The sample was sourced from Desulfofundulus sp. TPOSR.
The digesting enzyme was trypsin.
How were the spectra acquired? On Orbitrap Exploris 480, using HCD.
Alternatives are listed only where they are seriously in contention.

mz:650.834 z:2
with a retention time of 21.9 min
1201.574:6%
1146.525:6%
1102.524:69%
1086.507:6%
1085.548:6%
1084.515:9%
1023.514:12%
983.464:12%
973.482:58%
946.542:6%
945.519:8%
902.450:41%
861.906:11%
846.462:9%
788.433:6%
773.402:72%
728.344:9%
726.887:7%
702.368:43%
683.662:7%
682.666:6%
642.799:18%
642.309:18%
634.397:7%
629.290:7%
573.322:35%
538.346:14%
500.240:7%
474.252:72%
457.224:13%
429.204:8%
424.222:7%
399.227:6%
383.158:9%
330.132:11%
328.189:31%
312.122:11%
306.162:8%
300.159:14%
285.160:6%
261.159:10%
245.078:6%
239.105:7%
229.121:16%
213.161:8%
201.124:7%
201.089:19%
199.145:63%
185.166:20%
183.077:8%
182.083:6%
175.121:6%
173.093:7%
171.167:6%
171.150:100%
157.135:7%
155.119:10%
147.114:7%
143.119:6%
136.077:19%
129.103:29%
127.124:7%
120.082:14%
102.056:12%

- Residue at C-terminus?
  The residue is methionine (M).

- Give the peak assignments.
  imm E at 102.056 | a2 at 171.150 | int EA-CO at 173.093 | int EA-H2O at 183.077 | b2 at 199.145 | int EA at 201.089 | int VE-CO at 201.124 | int VE at 229.121 | int VEA at 300.159 | int EAE-H2O at 312.122 | b3 at 328.189 | int EAE at 330.132 | b4 at 399.227 | int VEAE at 429.204 | y4-NH3 at 457.224 | y4 at 474.252 | y5 at 573.322 | y6 at 702.368 | b7 at 728.344 | y7 at 773.402 | y8 at 902.450 | y9 at 973.482 | y10-H2O at 1084.515 | y10 at 1102.524

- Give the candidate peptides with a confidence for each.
  VVEAEAEVPRAM
Chance of being right: 99%